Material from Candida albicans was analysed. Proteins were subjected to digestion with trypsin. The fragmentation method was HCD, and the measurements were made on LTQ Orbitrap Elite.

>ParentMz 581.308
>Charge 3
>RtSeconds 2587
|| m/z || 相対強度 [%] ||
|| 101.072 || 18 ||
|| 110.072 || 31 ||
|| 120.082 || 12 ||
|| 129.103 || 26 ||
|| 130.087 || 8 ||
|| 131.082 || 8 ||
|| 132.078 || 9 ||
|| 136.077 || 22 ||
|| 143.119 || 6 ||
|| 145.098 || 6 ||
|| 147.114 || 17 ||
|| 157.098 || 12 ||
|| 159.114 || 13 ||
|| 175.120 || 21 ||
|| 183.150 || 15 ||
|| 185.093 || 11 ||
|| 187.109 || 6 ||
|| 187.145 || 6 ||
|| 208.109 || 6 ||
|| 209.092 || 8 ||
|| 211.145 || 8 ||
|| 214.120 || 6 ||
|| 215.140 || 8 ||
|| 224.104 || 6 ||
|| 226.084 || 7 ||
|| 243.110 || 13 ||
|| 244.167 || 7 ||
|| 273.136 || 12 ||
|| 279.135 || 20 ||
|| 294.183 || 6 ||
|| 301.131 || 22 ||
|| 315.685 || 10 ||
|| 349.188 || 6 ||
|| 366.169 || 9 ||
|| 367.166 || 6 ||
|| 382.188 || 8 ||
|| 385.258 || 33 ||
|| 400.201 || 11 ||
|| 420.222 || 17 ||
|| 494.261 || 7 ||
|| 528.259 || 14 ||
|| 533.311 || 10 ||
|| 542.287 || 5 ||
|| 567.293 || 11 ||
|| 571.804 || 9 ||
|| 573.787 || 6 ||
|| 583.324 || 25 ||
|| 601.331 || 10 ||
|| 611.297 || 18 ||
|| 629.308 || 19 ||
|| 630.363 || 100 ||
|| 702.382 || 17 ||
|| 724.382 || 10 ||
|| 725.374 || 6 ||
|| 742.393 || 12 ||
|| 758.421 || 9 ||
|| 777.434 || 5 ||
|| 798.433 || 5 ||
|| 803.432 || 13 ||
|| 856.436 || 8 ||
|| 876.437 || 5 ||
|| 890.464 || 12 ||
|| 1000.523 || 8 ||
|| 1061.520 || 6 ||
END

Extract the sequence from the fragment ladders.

The precursor m/z of 581.308 at charge 3+ translates to a neutral mass of 1740.902 Da.

With water plus a proton (19.018) as the starting point, the y ladder from the C-terminus reads:
y1 175.120: +156.102 = R
y3 349.188: +174.068 = maybe S + S
y4 420.222: +71.034 = A
y5 533.311: +113.089 = L/I
y6 630.363: +97.052 = P
y7 758.421: +128.058 = Q
y9 1000.523: +242.102 = a gap that could be N + Q
Beyond the last y ion, up to the whole peptide (MH+): 741.39 = a gap (residues unknown)

From the N-terminus, the b series, with one proton (1.007) as its origin:
b2 301.131: +300.124 = a gap that could be H + Y, or N + W
b3 400.201: +99.070 = V
b4 528.259: +128.058 = Q
b5 629.308: +101.049 = T
b6 742.393: +113.085 = L/I
b7 856.436: +114.043 = N

Across the two ladders, b 856.436 to the complement of y 758.421: 128.06 = Q

These steps get as far as [300.124]VQTLNQQPLA[174.068]R, leaving the gaps open. I and L are not distinguished.

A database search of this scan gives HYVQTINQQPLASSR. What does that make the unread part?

300.124 = HY (calculated 300.122)
174.068 = SS (calculated 174.064)
The whole peptide comes to 1740.891 Da, against 1740.902 measured.

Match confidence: firm, 99%
Marked peaks: y6 = 630.363, H immonium = 110.072, Y immonium = 136.077, b2 = 301.131, y1 = 175.120, b5 = 629.308, Q immonium = 101.072, b5-18 = 611.297, y4 = 420.222, internal PL-28 = 183.150, b4 = 528.259, internal NQ = 243.110, a2 = 273.136, b6 = 742.393, b3 = 400.201, y5 = 533.311, y6^2 = 315.685, b6-18 = 724.382, y7 = 758.421, b3-18 = 382.188, internal PL = 211.145, b7 = 856.436, y9 = 1000.523, internal TI = 215.140, y3 = 349.188, internal TI-28 = 187.145, b6-17 = 725.374
Further peaks fit a co-eluting peptide: DGPSTTTDPLR, 2+, precursor 580.29. Ions: y3 = 385.258, y5 = 601.331, y6 = 702.382, y7 = 803.432, y8 = 890.464